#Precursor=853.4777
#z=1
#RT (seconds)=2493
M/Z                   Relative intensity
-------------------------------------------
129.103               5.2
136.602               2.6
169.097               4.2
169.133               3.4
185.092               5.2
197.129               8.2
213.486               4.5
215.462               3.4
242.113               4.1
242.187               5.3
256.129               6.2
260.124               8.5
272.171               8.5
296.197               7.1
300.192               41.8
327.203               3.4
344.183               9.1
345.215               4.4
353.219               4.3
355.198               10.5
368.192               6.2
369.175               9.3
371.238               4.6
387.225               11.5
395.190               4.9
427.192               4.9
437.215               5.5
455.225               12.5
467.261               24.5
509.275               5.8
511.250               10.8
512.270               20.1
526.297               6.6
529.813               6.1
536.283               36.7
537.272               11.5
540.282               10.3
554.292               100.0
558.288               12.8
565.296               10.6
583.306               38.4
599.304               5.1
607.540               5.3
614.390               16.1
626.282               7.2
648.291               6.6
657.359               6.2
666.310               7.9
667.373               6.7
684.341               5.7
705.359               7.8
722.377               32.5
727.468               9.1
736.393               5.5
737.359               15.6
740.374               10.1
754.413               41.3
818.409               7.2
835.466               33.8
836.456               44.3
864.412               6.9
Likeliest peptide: VPVGNSPAL [99%]
PTMs: none | Theoretical neutral mass: 852.4705 Da | Mass error: -0.1 ppm | Precursor neutral mass: 852.470 Da | Order not fixed by the main ion series: P7-A8
Fragment assignments: PA internal = 169.10, a2 = 169.13, SP internal = 185.09, b2 = 197.13, SPA internal = 256.13, b3 = 296.20, y3 = 300.19, b4 = 353.22, PVGN internal = 368.19, y4 = 387.23, PVGNS internal = 455.23, b5 = 467.26, a6 = 526.30, b6-H2O = 536.28, b6-NH3 = 537.27, y6-H2O = 540.28, b6 = 554.29, y6 = 558.29, y7 = 657.36, b8-NH3 = 705.36, b8 = 722.38, y8-H2O = 736.39, y8 = 754.41, precursor-H2O = 835.47, precursor-NH3 = 836.46

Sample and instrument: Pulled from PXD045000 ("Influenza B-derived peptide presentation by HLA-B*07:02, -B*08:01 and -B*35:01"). In terms of species, the sample is from Homo sapiens. The sample: strain: C1R.B*07:02; material: B-lymphoblastoid cells; genotype: transfected with HLA-B*07:02; treatment: uninfected; extract: HLA class I peptides immunopurified with W6/32 antibody; fraction: pool 1. The spectra come from peptides that were not subjected to protease digestion. The peptides were measured on Q Exactive.